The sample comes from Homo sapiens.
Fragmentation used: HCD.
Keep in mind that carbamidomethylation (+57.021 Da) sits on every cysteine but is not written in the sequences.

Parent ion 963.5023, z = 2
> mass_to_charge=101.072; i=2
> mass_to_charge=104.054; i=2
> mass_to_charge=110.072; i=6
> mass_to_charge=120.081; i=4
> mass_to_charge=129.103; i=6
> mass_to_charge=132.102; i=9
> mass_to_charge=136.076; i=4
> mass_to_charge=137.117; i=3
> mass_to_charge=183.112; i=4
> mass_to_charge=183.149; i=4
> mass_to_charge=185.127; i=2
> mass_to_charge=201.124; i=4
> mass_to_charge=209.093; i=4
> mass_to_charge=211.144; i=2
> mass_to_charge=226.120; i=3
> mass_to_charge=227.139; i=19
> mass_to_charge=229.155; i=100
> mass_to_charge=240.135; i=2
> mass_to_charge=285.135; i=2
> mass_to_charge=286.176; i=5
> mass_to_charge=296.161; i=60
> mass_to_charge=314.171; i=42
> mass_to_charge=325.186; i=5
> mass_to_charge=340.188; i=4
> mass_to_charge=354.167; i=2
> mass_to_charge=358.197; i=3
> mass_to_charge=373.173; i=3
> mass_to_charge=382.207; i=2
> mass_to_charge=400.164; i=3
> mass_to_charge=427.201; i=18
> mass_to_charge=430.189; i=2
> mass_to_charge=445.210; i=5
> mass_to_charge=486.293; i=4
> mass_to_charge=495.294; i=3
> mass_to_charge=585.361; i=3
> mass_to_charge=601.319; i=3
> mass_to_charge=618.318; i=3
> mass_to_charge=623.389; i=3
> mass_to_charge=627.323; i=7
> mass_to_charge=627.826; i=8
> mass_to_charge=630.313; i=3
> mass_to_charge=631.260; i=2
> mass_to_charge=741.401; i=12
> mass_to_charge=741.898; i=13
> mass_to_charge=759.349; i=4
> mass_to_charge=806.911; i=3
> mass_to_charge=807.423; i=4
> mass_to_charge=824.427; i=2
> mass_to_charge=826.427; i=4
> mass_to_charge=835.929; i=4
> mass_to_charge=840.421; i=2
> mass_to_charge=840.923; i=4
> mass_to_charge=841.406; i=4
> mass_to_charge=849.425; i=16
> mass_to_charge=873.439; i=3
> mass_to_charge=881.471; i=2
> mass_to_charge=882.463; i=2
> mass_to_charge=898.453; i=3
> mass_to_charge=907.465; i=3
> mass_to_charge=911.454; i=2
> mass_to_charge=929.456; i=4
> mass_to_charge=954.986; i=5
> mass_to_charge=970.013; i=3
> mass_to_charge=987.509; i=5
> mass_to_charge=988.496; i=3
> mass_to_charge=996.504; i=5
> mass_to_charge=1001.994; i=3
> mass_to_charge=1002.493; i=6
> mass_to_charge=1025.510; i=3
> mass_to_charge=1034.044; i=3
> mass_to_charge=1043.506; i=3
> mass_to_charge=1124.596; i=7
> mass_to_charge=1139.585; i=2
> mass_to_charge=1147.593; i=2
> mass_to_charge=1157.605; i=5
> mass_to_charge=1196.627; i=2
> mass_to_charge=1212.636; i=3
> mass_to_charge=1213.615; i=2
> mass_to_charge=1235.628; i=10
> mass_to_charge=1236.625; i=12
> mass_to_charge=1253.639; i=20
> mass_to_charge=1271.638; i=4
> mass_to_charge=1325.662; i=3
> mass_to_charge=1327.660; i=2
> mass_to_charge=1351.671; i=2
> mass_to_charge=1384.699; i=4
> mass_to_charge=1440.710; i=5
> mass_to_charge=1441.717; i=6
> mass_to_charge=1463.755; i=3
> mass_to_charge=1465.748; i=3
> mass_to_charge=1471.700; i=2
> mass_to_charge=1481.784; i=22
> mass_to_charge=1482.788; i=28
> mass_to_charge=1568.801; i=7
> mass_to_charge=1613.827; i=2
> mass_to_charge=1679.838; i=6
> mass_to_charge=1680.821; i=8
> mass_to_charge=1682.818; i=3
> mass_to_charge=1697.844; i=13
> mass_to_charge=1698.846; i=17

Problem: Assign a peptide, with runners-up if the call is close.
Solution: [+42.0106]-ALSMPLNGLKEEDKEPL
Match confidence: confident

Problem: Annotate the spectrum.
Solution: 104.054 -> immonium M, 132.102 -> y1, 183.112 -> internal LS-18, 201.124 -> internal LS, 211.144 -> y2-18, 227.139 -> b2, 229.155 -> y2, 286.176 -> a3, 296.161 -> b3-18, 314.171 -> b3, 325.186 -> internal PLN, 340.188 -> y3-18, 358.197 -> y3, 373.173 -> internal EDK, 382.207 -> internal PLNG, 427.201 -> b4-18, 445.210 -> b4, 486.293 -> y4, 495.294 -> internal PLNGL, 601.319 -> y5, 623.389 -> internal PLNGLK, 627.323 -> y11-18^2, 627.826 -> y11-18^2+i, 741.401 -> y13^2, 741.898 -> y13^2+i, 806.911 -> y14^2, 840.421 -> b15-18^2, 840.923 -> b15-18^2+i, 849.425 -> b15^2, 898.453 -> y16-17^2, 954.986 -> prec-17^2, 1139.585 -> y10-18, 1157.605 -> y10, 1196.627 -> b11, 1253.639 -> y11-18, 1271.638 -> y11, 1440.710 -> b13, 1441.717 -> b13+i, 1481.784 -> y13, 1482.788 -> y13+i, 1568.801 -> b14, 1679.838 -> b15-18, 1680.821 -> b15-17, 1682.818 -> y15-17, 1697.844 -> b15, 1698.846 -> b15+i

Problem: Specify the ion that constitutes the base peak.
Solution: The peak at m/z 229.155 is y2: the last 2 residues (PL), charge 1+.

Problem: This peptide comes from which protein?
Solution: Chloride intracellular channel protein 4 (CLIC4, Q9Y696), residues 2 to 18.

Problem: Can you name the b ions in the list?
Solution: b2, b3, b4, b11, b13, b14 and b15.

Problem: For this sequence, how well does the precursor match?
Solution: The computed m/z is 963.4981; the error is therefore +4.4 ppm.